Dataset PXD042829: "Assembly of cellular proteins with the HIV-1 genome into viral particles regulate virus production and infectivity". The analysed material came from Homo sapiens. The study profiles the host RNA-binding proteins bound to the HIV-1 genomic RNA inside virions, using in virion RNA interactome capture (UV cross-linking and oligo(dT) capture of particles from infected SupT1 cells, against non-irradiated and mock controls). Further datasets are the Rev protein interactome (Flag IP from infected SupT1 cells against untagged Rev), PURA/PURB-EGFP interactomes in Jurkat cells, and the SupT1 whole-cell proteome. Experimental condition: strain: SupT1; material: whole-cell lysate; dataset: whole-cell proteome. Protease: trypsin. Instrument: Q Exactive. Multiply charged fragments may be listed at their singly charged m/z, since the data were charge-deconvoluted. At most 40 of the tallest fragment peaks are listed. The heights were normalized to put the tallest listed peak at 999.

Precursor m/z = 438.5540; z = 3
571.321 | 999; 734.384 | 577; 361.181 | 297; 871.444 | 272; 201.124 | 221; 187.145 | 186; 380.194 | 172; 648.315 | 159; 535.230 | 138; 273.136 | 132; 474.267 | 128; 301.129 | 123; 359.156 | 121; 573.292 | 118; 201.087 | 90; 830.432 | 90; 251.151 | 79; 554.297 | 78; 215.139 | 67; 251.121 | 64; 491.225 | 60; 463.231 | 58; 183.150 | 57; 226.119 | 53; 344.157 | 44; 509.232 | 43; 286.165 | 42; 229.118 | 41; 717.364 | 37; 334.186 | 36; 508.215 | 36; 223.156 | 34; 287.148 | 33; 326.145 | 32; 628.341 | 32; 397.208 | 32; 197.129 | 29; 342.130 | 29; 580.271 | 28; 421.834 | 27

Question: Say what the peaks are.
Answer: 361.181 (y(3) +GER); 474.267 (y(4) +L); 571.321 (y(5) +P); 286.165 (y(5)^2+); 734.384 (y(6) +Y); 871.444 (y(7) +H); 201.087 (b(2) +AE); 580.271 (b(5) +ELH); 344.157 (y(3)-NH3); 554.297 (y(5)-NH3); 717.364 (y(6)-NH3); 223.156 (int(LH-CO)); 251.151 (int(LH)); 273.136 (int(HY-CO)); 301.129 (int(HY)); 380.194 (int(ELH)); 397.208 (int(PLGE)); 509.232 (int(EELH))

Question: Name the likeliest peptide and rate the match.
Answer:
#1 AEELHYPLGER, 99%

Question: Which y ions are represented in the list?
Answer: y3, y4, y5, y6 and y7.

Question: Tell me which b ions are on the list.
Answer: b2 and b5.

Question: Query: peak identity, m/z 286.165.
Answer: At m/z 286.165 the ion is y(5)^2+, which denotes the last 5 residues (PLGER), charge 2+.